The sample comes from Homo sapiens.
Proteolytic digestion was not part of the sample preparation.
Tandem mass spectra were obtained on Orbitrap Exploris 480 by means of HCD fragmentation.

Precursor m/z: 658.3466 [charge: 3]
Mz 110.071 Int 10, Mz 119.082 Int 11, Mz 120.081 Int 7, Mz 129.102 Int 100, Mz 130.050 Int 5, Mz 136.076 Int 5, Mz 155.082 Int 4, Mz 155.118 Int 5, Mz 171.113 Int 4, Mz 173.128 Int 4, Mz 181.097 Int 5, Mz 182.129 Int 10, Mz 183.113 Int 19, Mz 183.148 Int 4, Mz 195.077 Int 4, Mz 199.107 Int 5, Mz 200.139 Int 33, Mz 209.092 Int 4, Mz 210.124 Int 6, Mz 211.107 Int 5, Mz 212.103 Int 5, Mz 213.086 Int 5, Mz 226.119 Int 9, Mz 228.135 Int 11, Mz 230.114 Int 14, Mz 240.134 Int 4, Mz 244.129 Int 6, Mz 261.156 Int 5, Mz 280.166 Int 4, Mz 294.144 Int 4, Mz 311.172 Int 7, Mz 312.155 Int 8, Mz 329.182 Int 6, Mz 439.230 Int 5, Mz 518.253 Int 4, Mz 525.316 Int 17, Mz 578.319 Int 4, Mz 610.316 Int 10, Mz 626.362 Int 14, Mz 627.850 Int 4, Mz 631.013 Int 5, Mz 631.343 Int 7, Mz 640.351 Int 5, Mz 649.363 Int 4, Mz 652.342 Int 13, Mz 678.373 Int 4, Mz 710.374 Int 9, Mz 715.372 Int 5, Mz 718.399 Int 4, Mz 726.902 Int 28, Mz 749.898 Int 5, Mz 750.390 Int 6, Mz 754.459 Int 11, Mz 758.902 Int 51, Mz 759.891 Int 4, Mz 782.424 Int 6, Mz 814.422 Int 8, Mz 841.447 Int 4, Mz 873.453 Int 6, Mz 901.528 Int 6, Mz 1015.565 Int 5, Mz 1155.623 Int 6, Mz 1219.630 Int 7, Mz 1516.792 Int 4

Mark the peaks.
| m/z | ion |
|---|---|
| 525.316 | y5 |
| 626.362 | y6 |
| 754.459 | y7 |
| 901.528 | y8 |
| 1015.565 | y9 |
| 1219.630 | y11 |
| 610.316 | y11^2 |
| 710.374 | y13^2 |
| 1516.792 | y14 |
| 758.902 | y14^2 |
| 873.453 | y16^2 |
| 228.135 | b2 |
| 329.182 | b3 |
| 1155.623 | y11-CH4SO |
| 578.319 | y11-CH4SO^2 |
| 678.373 | y13-CH4SO^2 |
| 726.902 | y14-CH4SO^2 |
| 749.898 | y14-H2O^2 |
| 750.390 | y14-NH3^2 |
| 814.422 | y15-NH3^2 |
| 210.124 | b2-H2O |
| 211.107 | b2-NH3 |
| 311.172 | b3-H2O |
| 312.155 | b3-NH3 |
| 439.230 | b4-H2O |
| 200.139 | a2 |
| 652.342 | precursor-H2O^3 |
| 155.082 | internal GP |
| 171.113 | internal PT-CO |
| 181.097 | internal PT-H2O |
| 199.107 | internal PT |
| 212.103 | internal TQ-H2O |
| 226.119 | internal QP |
| 230.114 | internal TQ |
| 120.081 | immonium F |

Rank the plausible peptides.
QVTQPTVGM(ox)NFKTPRGPV
Confidence: 0.99
Also possible: none found